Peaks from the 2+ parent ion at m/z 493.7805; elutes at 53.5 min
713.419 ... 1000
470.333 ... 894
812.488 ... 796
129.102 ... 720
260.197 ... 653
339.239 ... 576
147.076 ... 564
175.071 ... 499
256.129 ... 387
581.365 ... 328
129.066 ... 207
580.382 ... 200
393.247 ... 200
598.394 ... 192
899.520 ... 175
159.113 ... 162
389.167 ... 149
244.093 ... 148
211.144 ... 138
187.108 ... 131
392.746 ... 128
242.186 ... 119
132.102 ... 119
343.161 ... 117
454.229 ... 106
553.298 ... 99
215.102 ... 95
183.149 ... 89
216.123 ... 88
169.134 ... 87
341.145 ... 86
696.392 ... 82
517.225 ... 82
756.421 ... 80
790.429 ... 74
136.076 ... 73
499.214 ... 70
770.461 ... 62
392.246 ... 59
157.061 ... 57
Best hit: SSVDQPLKI 99%
Molecular formula: C43H75N11O15; Precursor mass error: +2.1 ppm; Bonds covered: 7 of 8; Source protein: F-actin-capping protein subunit beta (CAPZB, P47756)
Identified fragments:
713.419 ... 1000 = y6
470.333 ... 894 = y4
812.488 ... 796 = y7
129.102 ... 720 = unknown
260.197 ... 653 = y2
339.239 ... 576 = int PLK
147.076 ... 564 = a2
175.071 ... 499 = b2
256.129 ... 387 = b3-H2O
581.365 ... 328 = y5-NH3
129.066 ... 207 = unknown
580.382 ... 200 = unknown
393.247 ... 200 = unknown
598.394 ... 192 = y5
899.520 ... 175 = y8
159.113 ... 162 = int SV-CO
389.167 ... 149 = b4
244.093 ... 148 = int DQ
211.144 ... 138 = int PL
187.108 ... 131 = int SV
392.746 ... 128 = unknown
242.186 ... 119 = y2-H2O
132.102 ... 119 = y1
343.161 ... 117 = int VDQ
454.229 ... 106 = int DQPL
553.298 ... 99 = unknown
215.102 ... 95 = int VD
183.149 ... 89 = int PL-CO
216.123 ... 88 = unknown
169.134 ... 87 = unknown
341.145 ... 86 = int DQP
696.392 ... 82 = y6-NH3
517.225 ... 82 = b5
756.421 ... 80 = unknown
790.429 ... 74 = unknown
136.076 ... 73 = unknown
499.214 ... 70 = b5-H2O
770.461 ... 62 = unknown
392.246 ... 59 = unknown
157.061 ... 57 = b2-H2O

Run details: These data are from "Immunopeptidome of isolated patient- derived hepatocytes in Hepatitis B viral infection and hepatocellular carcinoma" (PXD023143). This sample is of Homo sapiens origin. Sample conditions: extract: HLA-I bound peptides (immunoprecipitation). The workflow contained no protease digestion step. Spectra from Orbitrap Fusion Lumos, fragmentation method HCD.